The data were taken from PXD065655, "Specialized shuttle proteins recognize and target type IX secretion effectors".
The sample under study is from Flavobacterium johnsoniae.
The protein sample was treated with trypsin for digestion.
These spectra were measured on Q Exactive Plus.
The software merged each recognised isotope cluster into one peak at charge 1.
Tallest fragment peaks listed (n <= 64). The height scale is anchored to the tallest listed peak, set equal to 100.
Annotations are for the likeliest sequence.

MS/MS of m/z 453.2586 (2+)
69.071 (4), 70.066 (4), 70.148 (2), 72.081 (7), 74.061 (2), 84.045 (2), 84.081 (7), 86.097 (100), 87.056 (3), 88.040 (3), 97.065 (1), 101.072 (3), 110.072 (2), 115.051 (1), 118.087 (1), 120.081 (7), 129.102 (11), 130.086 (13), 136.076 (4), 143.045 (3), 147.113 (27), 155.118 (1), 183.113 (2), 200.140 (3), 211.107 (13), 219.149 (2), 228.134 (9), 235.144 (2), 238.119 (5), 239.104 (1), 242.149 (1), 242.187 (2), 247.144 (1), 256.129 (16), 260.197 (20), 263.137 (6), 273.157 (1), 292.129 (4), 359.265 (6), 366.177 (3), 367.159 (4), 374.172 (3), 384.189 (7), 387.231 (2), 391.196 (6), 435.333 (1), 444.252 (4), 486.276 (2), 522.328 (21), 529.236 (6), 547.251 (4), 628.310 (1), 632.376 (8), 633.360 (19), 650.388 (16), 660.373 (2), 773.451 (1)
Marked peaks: Imm-V (72.081); Imm-Q-NH3 (84.045); Imm-K-NH3 (84.081); Imm-L/I (86.097); Imm-N (87.056); Imm-Q (101.072); a1 (115.051); y1-H2O (129.102); y1-NH3 (130.086); Imm-Y (136.076); b1 (143.045); y1 (147.113); a2 (228.134); int(YV-CO) (235.144); b2-H2O (238.119); b2-NH3 (239.104); int(IQ) (242.149); y2-H2O (242.187); b2 (256.129); y2 (260.197); int(YV) (263.137); int(QY) (292.129); y3 (359.265); b3-H2O (366.177); b3-NH3 (367.159); b3 (384.189); int(QYV) (391.196); prec-H2O^2 (444.252); y4 (522.328); b4-H2O (529.236); b4 (547.251); b5-H2O (628.310); y5-NH3 (633.360); y5 (650.388)
Sequence: [Formyl]-NIQYVLK
P(correct): 70%
Other candidates: another sequence or form, 30%